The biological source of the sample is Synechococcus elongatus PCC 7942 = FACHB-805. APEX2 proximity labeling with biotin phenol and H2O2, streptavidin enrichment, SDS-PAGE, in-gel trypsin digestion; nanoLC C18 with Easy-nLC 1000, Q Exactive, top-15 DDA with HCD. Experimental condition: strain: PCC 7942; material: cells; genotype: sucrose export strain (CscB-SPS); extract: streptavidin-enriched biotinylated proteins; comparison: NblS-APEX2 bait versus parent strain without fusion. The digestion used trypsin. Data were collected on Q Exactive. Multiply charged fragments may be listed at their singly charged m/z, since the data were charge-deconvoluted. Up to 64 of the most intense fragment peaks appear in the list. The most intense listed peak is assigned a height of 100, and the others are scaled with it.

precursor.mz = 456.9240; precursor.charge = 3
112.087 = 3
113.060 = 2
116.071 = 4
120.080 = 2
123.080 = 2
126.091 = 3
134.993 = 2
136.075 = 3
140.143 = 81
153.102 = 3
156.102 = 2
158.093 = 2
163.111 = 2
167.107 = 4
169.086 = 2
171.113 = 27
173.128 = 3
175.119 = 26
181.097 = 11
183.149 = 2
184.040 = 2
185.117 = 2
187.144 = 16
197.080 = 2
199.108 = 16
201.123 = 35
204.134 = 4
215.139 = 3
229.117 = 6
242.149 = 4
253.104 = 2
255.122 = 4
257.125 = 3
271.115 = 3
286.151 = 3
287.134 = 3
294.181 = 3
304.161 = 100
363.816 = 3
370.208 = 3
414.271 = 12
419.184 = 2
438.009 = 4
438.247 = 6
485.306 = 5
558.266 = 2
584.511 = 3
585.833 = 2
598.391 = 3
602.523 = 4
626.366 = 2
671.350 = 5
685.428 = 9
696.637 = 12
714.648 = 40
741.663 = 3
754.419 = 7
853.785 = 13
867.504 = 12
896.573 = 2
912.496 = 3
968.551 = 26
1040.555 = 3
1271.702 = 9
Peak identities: 175.12 y1 +R, 304.16 y2 +E, 419.18 y3 +D, 585.83 y9²⁺, 1271.70 y10 +T, 199.11 b2 +PT, 158.09 y1-NH3, 286.15 y2-H2O, 287.13 y2-NH3, 558.27 y4-NH3, 671.35 y5-NH3, 912.50 y7-NH3, 1040.56 y8-NH3, 181.10 b2-H2O, 294.18 b3-H2O, 171.11 a2, 370.21 IQQ internal, 112.09 imm(R-NH3)
Proposed sequence: PTIQQLIRDER - very high
Mass error: -1.4 ppm
Explained intensity: 38%
Cleavages seen: 5 of 10
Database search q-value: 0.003
Protein match: Small ribosomal subunit protein uS12 (rpsL, P63200)
Residues: 2-12
Organism: Synechococcus elongatus
Precursor neutral mass: 1367.750 Da
Order not fixed by the main ion series: I3-R8